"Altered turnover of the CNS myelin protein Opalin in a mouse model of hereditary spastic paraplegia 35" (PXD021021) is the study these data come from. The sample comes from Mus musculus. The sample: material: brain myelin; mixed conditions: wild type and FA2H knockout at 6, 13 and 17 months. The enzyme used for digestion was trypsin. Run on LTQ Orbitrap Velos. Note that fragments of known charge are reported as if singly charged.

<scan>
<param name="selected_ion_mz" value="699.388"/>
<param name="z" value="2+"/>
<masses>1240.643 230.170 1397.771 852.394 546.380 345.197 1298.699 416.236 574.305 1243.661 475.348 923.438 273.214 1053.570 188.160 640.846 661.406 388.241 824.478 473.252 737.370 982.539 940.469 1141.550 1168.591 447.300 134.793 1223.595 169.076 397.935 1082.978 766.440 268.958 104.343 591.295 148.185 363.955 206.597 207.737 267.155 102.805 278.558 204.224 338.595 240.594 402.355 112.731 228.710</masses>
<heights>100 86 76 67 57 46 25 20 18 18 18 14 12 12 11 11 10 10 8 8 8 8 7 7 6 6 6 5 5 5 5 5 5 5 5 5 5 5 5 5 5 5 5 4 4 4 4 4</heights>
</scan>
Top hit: [TMT6plex]-QDYTDAVK[TMT6plex] 70%; else [TMT6plex]-QDTYDAVK[TMT6plex] 10%; else [TMT6plex]-DQYTDAVK[TMT6plex] 10%
These differ by one swap of neighbours.
Fragment ions for the first candidate: 230.17 = whole tag; 1397.77 = prec; 852.39 = b5; 546.38 = y3; 475.35 = y2; 923.44 = b6; 661.41 = y4; 473.25 = b2; 737.37 = b4